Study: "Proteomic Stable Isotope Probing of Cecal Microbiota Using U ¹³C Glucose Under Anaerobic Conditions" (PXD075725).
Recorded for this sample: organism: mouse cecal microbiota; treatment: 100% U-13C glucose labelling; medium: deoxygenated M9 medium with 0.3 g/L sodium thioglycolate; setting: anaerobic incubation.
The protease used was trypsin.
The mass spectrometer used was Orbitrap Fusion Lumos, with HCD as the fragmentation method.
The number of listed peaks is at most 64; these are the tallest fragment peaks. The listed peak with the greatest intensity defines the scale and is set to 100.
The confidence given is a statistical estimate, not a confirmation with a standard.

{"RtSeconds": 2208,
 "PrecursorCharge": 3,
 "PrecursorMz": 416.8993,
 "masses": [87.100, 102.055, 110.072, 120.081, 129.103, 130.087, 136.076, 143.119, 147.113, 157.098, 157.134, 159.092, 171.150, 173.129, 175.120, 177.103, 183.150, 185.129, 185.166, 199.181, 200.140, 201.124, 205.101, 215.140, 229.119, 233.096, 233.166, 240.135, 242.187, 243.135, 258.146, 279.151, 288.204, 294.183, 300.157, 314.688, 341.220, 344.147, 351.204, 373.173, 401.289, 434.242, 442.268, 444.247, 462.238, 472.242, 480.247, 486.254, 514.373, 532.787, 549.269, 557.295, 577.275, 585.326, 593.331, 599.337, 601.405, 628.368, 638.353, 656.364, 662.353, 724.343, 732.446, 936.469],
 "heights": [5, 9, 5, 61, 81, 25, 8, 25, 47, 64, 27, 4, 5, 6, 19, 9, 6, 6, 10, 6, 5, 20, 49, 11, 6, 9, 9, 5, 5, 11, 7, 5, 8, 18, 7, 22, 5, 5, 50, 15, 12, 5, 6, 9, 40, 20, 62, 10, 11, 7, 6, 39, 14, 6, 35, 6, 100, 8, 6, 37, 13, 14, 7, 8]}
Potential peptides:
1. ALKEDVLEGFK | 99%
Precursor error: -0.1 ppm; Matched intensity: 57%; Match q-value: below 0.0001; Observed mass: 1247.676 Da
Annotated peaks:
147.113: y1
294.183: y2
351.204: y3
480.247: y4
593.331: y5
936.469: y8
532.787: y9²⁺
185.129: b2
442.268: b4
557.295: b5
279.151: b5²⁺
656.364: b6
129.103: y1-H2O
130.087: y1-NH3
462.238: y4-H2O
638.353: b6-H2O
157.134: a2
628.368: a6
215.140: internal-LE-CO
240.135: internal-KE-H2O
242.187: internal-LK
243.135: internal-LE
258.146: internal-KE
300.157: internal-LEG
344.147: internal-EDV
373.173: internal-KED
472.242: internal-KEDV
486.254: internal-LKED
102.055: immonium E
120.081: immonium F